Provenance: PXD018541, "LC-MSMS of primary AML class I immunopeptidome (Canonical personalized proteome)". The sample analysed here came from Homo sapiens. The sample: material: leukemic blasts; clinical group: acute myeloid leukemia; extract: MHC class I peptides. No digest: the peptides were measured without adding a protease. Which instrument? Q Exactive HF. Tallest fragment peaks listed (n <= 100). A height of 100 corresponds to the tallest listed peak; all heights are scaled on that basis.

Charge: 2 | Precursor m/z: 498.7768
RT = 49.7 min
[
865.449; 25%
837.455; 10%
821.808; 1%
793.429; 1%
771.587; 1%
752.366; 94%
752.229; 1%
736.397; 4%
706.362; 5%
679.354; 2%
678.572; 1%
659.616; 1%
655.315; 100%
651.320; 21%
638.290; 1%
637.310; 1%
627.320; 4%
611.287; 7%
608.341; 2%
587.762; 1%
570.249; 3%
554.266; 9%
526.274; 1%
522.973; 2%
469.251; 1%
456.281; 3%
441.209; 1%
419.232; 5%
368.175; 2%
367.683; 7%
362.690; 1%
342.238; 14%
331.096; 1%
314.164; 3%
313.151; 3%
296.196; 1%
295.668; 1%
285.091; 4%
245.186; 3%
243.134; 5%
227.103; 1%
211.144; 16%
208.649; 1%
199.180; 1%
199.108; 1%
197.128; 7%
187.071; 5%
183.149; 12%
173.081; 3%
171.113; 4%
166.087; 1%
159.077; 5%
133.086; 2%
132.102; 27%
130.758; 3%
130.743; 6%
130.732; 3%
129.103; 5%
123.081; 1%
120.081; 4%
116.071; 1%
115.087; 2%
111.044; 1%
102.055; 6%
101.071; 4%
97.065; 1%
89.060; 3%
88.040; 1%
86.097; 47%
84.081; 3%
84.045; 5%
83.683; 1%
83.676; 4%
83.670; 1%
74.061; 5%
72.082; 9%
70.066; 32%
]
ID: TPRNGEPLI (prob. 99%)
PTMs: none | Calculated monoisotopic mass: 995.5400 Da | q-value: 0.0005 | Taxon: Homo sapiens | Precursor neutral mass: 995.539 Da | Order not shown by the fragments: T1-P2, R3-N4
Labelled peaks: 70.07 is P immonium | 74.06 is a1+ | 84.05 is E-H2O immonium | 86.10 is L/I immonium | 102.06 is E immonium | 132.10 is y1+ | 159.08 is internal-GE-CO | 171.11 is a2+ | 183.15 is internal-PL-CO | 187.07 is internal-GE | 199.11 is b2+ | 211.14 is internal-PL | 227.10 is internal-EP | 245.19 is y2+ | 342.24 is y3+ | 367.68 is b7-H2O++ | 368.18 is b7-NH3++ | 469.25 is b4+ | 526.27 is b5+ | 554.27 is internal-PRNGE | 627.32 is a6+ | 637.31 is b6-H2O+ | 638.29 is b6-NH3+ | 651.32 is internal-PRNGEP | 655.32 is b6+ | 752.37 is b7+ | 837.46 is a8+ | 865.45 is b8+